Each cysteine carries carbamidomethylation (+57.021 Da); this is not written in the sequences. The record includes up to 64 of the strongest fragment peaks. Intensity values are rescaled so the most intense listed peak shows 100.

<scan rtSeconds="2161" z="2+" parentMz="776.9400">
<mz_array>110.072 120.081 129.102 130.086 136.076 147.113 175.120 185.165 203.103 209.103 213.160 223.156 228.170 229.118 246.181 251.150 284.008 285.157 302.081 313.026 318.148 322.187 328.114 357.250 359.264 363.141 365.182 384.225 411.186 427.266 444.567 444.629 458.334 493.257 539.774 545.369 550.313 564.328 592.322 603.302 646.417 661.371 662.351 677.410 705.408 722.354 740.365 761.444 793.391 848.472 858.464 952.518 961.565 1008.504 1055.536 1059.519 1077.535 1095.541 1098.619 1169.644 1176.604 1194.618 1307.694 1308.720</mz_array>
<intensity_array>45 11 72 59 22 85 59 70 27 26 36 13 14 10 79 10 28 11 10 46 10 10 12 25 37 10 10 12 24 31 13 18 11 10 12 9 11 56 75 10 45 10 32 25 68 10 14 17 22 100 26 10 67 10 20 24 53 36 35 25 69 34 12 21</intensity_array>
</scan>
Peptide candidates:
1. [Carbamyl]-VLQAHISDTSVIVK: 99%
Molecular formula: C68H117N19O22 | Monoisotopic mass: 1551.8621 Da | Precursor error: +2.2 ppm | Matched intensity: 68% | Bond coverage: 11 of 13 | Protein match: Keratin, type II cuticular Hb5 (KRT85, P78386) | Position in protein: 266-279 | Taxon: Homo sapiens
Annotated peaks: immonium H (110.072); y1-H2O+ (129.102); y1-NH3+ (130.086); y1+ (147.113); internal VI-CO (185.165); internal AH (209.103); internal VI (213.160); internal HI-CO (223.156); a2+ (228.170); y2+ (246.181); internal HI (251.150); internal AHI (322.187); y3+ (359.264); b3+ (384.225); y4+ (458.334); y5+ (545.369); a5+ (564.328); b5+ (592.322); y6+ (646.417); a6+ (677.410); b6+ (705.408); y7+ (761.444); y8+ (848.472); y9+ (961.565); b9+ (1008.504); b10-H2O+ (1077.535); b10+ (1095.541); y10+ (1098.619); y11+ (1169.644); b11-H2O+ (1176.604); b11+ (1194.618); b12+ (1307.694)

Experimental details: Sampled organism(s): Homo sapiens. Proteolytic enzyme: trypsin. Fragmented using HCD.